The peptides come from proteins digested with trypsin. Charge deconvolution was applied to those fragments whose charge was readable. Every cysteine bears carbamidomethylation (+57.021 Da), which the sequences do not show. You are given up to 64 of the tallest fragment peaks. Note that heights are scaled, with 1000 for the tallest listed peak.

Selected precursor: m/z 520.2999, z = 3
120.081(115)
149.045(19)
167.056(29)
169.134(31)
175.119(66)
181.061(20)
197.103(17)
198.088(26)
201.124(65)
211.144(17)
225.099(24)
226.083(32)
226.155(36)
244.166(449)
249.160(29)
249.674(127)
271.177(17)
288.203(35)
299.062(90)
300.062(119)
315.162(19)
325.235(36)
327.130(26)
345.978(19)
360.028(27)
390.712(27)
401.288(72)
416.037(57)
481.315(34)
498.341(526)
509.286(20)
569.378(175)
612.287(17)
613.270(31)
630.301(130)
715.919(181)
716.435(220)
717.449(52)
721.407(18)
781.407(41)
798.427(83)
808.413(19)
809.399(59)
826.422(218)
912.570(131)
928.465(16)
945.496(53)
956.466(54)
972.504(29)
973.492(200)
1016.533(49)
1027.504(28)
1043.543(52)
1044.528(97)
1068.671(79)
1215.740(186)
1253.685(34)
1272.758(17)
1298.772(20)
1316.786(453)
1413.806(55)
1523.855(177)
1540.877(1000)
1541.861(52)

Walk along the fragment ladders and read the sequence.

Given a precursor m/z of 520.2999 and a charge of 3+, the neutral mass equals 1557.878 Da.

Beginning at water plus a proton (19.018), read the y ions from the C-terminus:
y1 175.119: +156.101 = R
y2 288.203: +113.084 = L/I
y3 401.288: +113.085 = L/I
y4 498.341: +97.053 = P
y5 569.378: +71.037 = A
y? 912.570: +343.192 = a gap, not read here
y? 1068.671: +156.101 = R
y? 1215.740: +147.069 = F
y? 1316.786: +101.046 = T
Last y ion to MH+: 242.10 = a gap that could be N + Q

The steps fix [242.10 Da]TFR[343.192 Da]APLLR, where a mass stands for residues that they leave open. Read L as L or I.

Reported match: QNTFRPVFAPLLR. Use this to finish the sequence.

QN accounts for the 242.10 gap (calc. 242.102).
PVF accounts for the 343.192 gap (calc. 343.190).
Peptide mass: 1557.878 Da (calculated).

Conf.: high, 99%
Peak labels:
m/z 498.341: y(4)
m/z 1316.786: y(11)
m/z 826.422: b(7)-17
m/z 973.492: b(8)-17
m/z 1215.740: y(10)
m/z 715.919: y(12)(2+)
m/z 569.378: y(5)
m/z 912.570: y(8)
m/z 630.301: b(5)-17
m/z 249.674: y(4)(2+)
m/z 120.081: F immonium
m/z 1044.528: b(9)-17
m/z 1068.671: y(9)
m/z 401.288: y(3)
m/z 175.119: y(1)
m/z 1413.806: y(12)-17
m/z 1043.543: b(9)-18
m/z 288.203: y(2)
m/z 481.315: y(4)-17
m/z 1253.685: b(11)-18
m/z 226.083: b(2)-17
m/z 972.504: b(8)-18
m/z 327.130: b(3)-17
m/z 225.099: b(2)-18
m/z 1298.772: y(11)-18
m/z 315.162: b(5)-18(2+)
m/z 271.177: y(2)-17
m/z 211.144: int PL